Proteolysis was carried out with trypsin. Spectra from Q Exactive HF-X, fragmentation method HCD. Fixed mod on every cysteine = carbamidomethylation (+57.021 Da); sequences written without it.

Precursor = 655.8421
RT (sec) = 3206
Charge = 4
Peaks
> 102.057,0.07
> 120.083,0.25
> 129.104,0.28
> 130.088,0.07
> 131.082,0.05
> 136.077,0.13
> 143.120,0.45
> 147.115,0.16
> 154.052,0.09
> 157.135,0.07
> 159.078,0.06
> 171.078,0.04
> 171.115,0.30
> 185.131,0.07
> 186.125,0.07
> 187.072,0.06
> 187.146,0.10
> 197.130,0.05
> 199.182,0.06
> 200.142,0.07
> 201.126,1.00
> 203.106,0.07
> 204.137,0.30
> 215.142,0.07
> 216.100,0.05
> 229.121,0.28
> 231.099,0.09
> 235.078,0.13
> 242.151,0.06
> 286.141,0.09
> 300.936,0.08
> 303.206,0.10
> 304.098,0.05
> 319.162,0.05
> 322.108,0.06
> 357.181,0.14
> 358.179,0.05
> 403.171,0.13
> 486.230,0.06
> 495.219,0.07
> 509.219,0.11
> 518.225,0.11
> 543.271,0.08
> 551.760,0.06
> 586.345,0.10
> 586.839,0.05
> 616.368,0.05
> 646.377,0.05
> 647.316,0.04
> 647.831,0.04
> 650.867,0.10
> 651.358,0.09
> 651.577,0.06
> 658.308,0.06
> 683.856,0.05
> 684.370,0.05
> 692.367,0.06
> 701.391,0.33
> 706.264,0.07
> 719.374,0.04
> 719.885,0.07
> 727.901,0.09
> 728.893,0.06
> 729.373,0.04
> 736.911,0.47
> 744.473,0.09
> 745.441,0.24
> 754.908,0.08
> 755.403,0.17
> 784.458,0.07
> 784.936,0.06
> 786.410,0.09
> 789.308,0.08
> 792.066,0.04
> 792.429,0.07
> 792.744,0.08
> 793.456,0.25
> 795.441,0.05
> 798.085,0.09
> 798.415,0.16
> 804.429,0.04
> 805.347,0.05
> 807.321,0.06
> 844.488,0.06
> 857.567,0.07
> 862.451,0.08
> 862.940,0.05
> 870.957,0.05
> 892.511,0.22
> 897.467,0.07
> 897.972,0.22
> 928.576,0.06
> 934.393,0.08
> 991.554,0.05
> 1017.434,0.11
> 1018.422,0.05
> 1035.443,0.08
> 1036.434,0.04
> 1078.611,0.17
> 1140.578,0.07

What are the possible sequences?
1) DIAKDDM[+15.9949]ETLATENEAIKEALVGK | 99%

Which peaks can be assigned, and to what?
* 102.06 = immonium E
* 129.10 = y1-H2O
* 130.09 = y1-NH3
* 147.12 = y1
* 157.14 = internal IA-CO
* 185.13 = internal IA
* 186.13 = y2-H2O
* 187.15 = internal TL-CO
* 197.13 = internal TL-H2O
* 200.14 = internal AK
* 201.13 = a2
* 203.11 = internal ET-CO
* 204.14 = y2
* 215.14 = internal TL
* 229.12 = b2
* 231.10 = internal ET
* 303.21 = y3
* 509.22 = b9-H2O++
* 518.23 = b9++
* 586.35 = y11++
* 616.37 = y6
* 650.87 = y12++
* 651.58 = parent-NH3++++
* 658.31 = b6
* 701.39 = y13++
* 727.90 = y14-H2O++
* 736.91 = y14++
* 744.47 = y7
* 784.94 = y15-NH3++
* 793.46 = y15++
* 798.09 = y22+++
* 798.42 = y22+++ iso1
* 805.35 = b7
* 934.39 = b8
* 1017.43 = b9-H2O
* 1018.42 = b9-NH3
* 1035.44 = b9